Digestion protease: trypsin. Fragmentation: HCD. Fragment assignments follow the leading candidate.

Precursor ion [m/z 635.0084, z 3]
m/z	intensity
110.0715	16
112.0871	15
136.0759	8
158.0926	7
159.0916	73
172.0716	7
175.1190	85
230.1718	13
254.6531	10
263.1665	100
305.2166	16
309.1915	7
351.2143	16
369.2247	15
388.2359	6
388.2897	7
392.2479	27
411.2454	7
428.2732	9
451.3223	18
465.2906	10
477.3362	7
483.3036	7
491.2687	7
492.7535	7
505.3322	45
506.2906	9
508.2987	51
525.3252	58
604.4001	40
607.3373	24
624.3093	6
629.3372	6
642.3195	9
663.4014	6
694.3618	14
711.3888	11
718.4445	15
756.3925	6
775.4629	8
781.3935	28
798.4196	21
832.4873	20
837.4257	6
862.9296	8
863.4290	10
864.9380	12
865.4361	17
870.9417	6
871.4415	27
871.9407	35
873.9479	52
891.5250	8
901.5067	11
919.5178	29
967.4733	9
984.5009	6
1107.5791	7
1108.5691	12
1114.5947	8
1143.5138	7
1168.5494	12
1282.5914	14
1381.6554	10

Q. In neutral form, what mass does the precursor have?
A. In daltons, 1902.003, from (m/z − 1.00728) × 3.

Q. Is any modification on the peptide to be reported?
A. Yes, a TMTpro tag on the N-terminus.

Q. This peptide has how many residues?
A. 15 residues.

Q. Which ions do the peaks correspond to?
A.
175.12: y1 +R
428.27: y3 +PR
525.33: y4 +P
263.17: y4++
711.39: y6 +GE
798.42: y7 +S
984.50: y8 +W
492.75: y8++
756.39: y14++
392.25: b1 +(tmtpro)-S
505.33: b2 +I
604.40: b3 +V
718.44: b4 +N
775.46: b5 +G
832.49: b6 +G
919.52: b7 +S
158.09: y1-NH3
411.25: y3-NH3
508.30: y4-NH3
254.65: y4-NH3++
694.36: y6-NH3
781.39: y7-NH3
967.47: y8-NH3
1168.55: y11-NH3
1282.59: y12-NH3
1381.66: y13-NH3
901.51: b7-H2O
477.34: a2
891.53: a7
629.34: precursor-NH3+++
172.07: int NG
351.21: int PPR
112.09: immonium R-NH3
159.09: immonium W
305.22: tag ion

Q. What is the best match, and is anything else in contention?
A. (tmtpro)-SIVNGGSWSGEPPRR
Conf.: very high, 99%

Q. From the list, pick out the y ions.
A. y1, y3, y4, y6, y7, y8 and y14.

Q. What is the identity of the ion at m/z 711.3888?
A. The peak at m/z 711.3888 is y6: the last 6 residues (GEPPRR), charge 1+.